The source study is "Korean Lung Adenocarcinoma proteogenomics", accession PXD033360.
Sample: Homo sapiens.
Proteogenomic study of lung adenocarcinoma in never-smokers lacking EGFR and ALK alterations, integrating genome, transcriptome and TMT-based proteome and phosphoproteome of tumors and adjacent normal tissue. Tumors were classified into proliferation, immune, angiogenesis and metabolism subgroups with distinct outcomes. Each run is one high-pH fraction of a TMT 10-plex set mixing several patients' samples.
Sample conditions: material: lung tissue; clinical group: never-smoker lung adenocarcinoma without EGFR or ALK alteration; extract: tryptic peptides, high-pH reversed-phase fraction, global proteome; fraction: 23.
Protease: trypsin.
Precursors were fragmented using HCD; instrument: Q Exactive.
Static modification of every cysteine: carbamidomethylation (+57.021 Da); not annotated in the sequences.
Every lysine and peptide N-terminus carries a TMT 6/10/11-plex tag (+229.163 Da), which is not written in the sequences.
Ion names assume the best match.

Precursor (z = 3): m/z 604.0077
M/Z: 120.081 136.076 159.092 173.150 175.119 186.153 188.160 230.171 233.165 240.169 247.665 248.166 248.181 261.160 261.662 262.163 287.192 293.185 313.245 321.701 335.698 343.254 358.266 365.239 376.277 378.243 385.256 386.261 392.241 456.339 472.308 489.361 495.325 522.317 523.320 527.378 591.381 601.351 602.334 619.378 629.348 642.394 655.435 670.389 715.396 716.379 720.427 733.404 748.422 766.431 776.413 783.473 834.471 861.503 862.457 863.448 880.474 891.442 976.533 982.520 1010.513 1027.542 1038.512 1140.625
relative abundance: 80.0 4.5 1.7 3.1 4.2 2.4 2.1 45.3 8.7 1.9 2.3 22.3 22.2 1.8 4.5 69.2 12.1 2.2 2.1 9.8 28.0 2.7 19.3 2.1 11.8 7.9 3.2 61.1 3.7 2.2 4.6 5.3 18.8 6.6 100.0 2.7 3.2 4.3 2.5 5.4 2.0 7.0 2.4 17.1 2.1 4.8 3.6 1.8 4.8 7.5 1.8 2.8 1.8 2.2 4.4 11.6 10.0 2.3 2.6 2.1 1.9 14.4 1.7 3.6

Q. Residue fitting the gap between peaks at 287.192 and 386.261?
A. The two peaks differ by 99.069; this matches valine (V), residue mass 99.068.

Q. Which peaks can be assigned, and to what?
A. y4 766.431, y5 +N 880.474, y6 +F 1027.542, y7 +I 1140.625, b1 +G 287.192, b2 +V 386.261, b3 +H 523.320, b3^2+ 262.163, b4 +F 670.389, b4^2+ 335.698, b5 +I 783.473, b5^2+ 392.241, y4-H2O 748.422, y5-H2O 862.457, y5-NH3 863.448, y6-NH3 1010.513, a2 358.266, a3 495.325, a4 642.394, FI-CO internal 233.165, FI internal 261.160, NK internal 472.308, NKE internal 601.351, FNK internal 619.378, NKEN internal 715.396, immonium F 120.081, tag ion 230.171

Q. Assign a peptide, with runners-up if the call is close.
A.
  GVHFIFNKENF - 98%

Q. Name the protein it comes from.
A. NADPH oxidase 2 (CYBB, P04839), residues 560 to 570.

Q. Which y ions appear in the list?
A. y4, y5, y6 and y7.

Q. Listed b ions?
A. b1, b2, b3, b4 and b5.